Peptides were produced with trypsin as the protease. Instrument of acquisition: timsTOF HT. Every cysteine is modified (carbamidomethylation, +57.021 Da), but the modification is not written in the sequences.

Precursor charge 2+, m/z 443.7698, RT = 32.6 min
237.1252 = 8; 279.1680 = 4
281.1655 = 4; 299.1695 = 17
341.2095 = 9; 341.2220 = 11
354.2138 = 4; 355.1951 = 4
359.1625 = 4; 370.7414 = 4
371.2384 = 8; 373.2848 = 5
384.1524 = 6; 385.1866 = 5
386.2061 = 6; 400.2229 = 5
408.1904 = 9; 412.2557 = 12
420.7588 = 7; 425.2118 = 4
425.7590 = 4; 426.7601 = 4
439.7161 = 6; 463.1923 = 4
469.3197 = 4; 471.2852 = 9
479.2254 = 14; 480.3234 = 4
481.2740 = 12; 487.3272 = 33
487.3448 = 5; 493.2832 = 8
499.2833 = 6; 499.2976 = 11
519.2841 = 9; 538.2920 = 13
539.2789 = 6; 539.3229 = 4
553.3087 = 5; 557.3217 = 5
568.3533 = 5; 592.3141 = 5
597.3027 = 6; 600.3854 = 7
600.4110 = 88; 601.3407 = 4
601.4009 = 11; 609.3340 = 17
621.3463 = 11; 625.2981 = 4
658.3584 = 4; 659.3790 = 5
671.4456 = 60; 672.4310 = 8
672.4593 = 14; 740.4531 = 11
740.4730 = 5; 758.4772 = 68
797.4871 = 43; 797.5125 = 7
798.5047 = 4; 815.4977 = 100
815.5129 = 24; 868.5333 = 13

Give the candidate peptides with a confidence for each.
AGSALNLIK (confidence 0.99)

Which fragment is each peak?
341.2220 (int(LNL)), 370.7414 (y7-18^2), 373.2848 (y3), 386.2061 (int(SALN)), 400.2229 (b5), 412.2557 (int(ALNL)), 487.3272 (y4), 600.4110 (y5), 609.3340 (b7-18), 671.4456 (y6), 740.4730 (y7-18), 758.4772 (y7), 797.4871 (y8-18), 815.4977 (y8)

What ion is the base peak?
m/z: 815.4977 | Ion: y8 | Description: the last 8 residues (GSALNLIK), charge 1+

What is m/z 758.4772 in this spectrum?
It is y7 at m/z 758.4772: the last 7 residues (SALNLIK), charge 1+.

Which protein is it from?
Aconitate hydratase A (D1632_00970, A0A3M7LEP3), residues 743 to 751; the same sequence is also encoded elsewhere (other genes: 1).